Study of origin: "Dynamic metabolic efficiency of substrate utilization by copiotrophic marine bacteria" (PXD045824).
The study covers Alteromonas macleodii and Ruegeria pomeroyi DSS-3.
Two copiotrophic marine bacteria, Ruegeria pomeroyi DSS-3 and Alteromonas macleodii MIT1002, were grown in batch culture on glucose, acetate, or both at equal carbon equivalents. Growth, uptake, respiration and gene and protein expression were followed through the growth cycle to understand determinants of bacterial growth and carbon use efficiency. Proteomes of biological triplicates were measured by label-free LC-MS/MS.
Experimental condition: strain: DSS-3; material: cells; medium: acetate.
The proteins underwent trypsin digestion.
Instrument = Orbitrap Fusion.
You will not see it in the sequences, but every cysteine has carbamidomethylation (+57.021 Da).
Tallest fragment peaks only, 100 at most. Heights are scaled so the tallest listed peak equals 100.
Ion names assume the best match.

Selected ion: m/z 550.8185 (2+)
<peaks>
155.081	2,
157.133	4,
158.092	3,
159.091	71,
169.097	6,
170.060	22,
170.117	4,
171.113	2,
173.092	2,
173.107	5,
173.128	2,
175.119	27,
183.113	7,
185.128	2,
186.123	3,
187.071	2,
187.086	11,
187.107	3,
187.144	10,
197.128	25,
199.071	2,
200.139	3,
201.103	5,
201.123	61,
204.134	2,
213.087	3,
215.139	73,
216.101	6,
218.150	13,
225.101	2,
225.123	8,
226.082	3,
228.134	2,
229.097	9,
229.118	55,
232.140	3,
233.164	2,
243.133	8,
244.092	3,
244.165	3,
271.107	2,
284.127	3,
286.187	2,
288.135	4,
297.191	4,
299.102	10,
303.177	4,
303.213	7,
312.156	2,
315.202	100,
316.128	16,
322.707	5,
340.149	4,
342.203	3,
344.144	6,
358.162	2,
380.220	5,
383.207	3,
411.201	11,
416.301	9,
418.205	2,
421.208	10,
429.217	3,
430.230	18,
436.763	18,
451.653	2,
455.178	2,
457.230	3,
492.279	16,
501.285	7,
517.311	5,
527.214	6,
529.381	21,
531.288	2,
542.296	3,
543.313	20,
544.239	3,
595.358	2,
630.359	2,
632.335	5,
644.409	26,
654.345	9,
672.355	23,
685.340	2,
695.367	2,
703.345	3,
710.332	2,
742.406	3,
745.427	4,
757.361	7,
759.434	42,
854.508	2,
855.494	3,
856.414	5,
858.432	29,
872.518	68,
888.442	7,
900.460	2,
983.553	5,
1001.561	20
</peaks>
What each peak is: 175.119 y1+ +R, 303.213 y2+ +K, 416.301 y3+ +L, 529.381 y4+ +L, 644.409 y5+ +D, 322.707 y5++, 759.434 y6+ +D, 380.220 y6++, 872.518 y7+ +L, 436.763 y7++, 1001.561 y8+ +E, 501.285 y8++, 229.118 b2+ +VE, 342.203 b3+ +L, 457.230 b4+ +D, 685.340 b6+ +DL, 158.092 y1-NH3+, 286.187 y2-NH3+, 742.406 y6-NH3+, 854.508 y7-H2O+, 855.494 y7-NH3+, 983.553 y8-H2O+, 492.279 y8-H2O++, 201.123 a2+, 340.149 internal-ELD-H2O, 344.144 internal-LDD, 358.162 internal-ELD
Possible peptides:
  VELDDLLKR: 0.99
Calculated mass: 1099.6237 Da
Share of listed intensity explained: 39%
Bonds covered: 8 of 8
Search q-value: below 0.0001
Protein: D-3-phosphoglycerate dehydrogenase (serA, Q5LN57)
Protein positions: 189-197
Taxon: Ruegeria pomeroyi
Precursor neutral mass: 1099.622 Da
Probably co-isolated: EIWEIDPAK [z=2] - 218.150 y2+, 243.133 b2+, 315.202 y3+, 430.230 y4+, 543.313 y5+, 672.355 y6+, 858.432 y7+